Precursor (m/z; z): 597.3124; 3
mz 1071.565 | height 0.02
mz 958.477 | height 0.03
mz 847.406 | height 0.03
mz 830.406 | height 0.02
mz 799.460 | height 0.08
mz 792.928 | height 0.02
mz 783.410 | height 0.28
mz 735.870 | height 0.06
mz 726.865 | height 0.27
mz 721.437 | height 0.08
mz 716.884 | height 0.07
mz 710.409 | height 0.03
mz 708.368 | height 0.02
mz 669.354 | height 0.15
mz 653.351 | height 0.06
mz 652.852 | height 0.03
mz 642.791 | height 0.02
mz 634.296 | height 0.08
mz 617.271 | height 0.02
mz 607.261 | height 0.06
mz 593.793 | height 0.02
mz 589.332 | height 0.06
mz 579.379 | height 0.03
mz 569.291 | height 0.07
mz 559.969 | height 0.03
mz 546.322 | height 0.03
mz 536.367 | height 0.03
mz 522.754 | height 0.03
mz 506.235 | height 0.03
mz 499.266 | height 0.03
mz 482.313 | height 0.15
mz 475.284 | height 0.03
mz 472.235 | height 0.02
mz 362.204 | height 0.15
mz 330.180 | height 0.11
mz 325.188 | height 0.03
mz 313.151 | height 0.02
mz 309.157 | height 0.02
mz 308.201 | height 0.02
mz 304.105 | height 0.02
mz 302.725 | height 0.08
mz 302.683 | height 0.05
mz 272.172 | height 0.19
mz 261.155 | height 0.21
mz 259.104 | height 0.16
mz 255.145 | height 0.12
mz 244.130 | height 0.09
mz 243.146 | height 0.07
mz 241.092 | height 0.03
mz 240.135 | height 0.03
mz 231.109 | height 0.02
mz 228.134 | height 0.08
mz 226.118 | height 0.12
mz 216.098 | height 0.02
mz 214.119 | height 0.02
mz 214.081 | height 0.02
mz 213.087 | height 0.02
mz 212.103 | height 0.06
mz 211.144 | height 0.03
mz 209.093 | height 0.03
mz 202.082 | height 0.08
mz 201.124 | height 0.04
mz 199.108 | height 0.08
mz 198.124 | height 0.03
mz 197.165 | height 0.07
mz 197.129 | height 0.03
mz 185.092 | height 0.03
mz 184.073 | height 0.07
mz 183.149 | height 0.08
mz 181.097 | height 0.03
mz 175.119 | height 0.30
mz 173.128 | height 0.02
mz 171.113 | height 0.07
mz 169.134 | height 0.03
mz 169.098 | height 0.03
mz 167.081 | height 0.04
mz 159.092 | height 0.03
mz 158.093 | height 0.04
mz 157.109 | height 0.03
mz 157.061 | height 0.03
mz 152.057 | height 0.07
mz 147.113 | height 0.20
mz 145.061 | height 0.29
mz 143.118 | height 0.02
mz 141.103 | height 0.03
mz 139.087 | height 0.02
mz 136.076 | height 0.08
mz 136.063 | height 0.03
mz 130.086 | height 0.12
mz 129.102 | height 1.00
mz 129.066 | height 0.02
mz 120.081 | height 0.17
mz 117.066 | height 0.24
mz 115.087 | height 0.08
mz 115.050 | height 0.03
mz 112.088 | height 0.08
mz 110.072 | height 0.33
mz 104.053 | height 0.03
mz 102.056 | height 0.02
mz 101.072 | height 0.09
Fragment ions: {"imm Q": 101.072, "imm R-NH3": 112.088, "a2": 117.066, "imm F": 120.081, "y1-H2O": 129.102, "y1-NH3": 130.086, "b2": 145.061, "y1": 147.113, "b3-H2O": 184.073, "b3": 202.082, "GGV internal": 214.119, "a4": 231.109, "b4-H2O": 241.092, "y2-H2O": 243.146, "y2-NH3": 244.130, "b4": 259.104, "y2": 261.155, "PLN internal": 325.188, "y3": 362.204, "y4": 475.284, "FSRD internal": 506.235, "y5": 589.332, "y11++": 652.852, "y12-NH3++": 708.368, "y12++": 716.884, "y7": 799.460}
Likeliest peptide: SGGGVQFSRDPLNLTNK
ID confidence: very strong
Formula: C76H124N24O26
Theoretical neutral mass: 1788.9119 Da
Error: +2.0 ppm
Share of listed intensity explained: 43%
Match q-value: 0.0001
Protein match: Ribosomal eL28/Mak16 domain-containing protein (NCU06210, Q7SBB3)
Organism: Neurospora crassa

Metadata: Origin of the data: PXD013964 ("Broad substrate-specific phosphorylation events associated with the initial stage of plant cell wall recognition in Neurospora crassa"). Sample origin: Neurospora crassa. Experimental condition: strain: FGSC 2489; genotype: wild type; medium: Vogel's salts, pre-grown on 2% sucrose; treatment: D-glucose; dose: 2 mM; time: 2 minute; extract: IMAC phosphopeptide enrichment. Digestion was done with trypsin. Tandem mass spectra were obtained on Q Exactive.